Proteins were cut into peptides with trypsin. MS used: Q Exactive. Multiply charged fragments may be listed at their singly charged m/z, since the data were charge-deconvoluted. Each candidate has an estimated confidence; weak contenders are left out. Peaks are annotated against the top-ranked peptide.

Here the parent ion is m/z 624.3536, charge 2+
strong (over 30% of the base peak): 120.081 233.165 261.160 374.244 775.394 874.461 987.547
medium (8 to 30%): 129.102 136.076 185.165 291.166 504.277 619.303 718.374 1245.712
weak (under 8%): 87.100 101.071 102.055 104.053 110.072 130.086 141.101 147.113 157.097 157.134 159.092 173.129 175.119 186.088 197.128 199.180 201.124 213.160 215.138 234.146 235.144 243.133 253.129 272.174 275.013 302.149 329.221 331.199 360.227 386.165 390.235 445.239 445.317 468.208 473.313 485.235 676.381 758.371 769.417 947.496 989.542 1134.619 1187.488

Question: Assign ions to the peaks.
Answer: 147.113 [y1]; 234.146 [y2]; 291.166 [y3]; 390.235 [y4]; 504.277 [y5]; 619.303 [y6]; 718.374 [y7]; 775.394 [y8]; 874.461 [y9]; 987.547 [y10]; 1134.619 [y11]; 261.160 [b2]; 374.244 [b3]; 473.313 [b4]; 129.102 [y1-H2O]; 130.086 [y1-NH3]; 758.371 [y8-NH3]; 233.165 [a2]; 445.317 [a4]; 157.097 [int(VG)]; 185.165 [int(LV-CO)]; 213.160 [int(LV)]; 360.227 [int(FLV)]; 386.165 [int(GVDN)]; 120.081 [Imm-F]

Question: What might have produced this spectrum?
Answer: LFLVGVDNVGSK
Conf.: firm

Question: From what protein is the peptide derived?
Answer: 60S acidic ribosomal protein P0 (NEMVEDRAFT_v1g237425, A7SQ36), residues 27 to 38.

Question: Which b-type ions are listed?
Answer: b2, b3 and b4.